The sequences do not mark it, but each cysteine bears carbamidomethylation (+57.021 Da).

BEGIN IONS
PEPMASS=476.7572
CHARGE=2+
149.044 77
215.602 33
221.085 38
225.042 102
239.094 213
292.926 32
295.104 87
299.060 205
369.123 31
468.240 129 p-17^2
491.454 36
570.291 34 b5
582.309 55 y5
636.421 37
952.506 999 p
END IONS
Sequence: RVDAQHAR (90%)
Chemical formula: C38H65N17O12; Calculated mass: 951.4999 Da; Error: -0.0 ppm; Neutral mass: 951.500 Da; Residues the ladder does not order: R1-D3, A4-Q5, H6-R8

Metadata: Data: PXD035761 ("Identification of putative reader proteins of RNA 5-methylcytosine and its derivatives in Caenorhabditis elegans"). Sample organism: Caenorhabditis elegans. Sample details: material: whole worm lysate, RNA bait pulldown; time: gravid adult; medium: NGM plates with E. coli HB101. Digestion enzyme: trypsin. These spectra were measured on Q Exactive. Peaks come from MaxQuant's processed lists, in which most multiply charged fragments are given as 1+.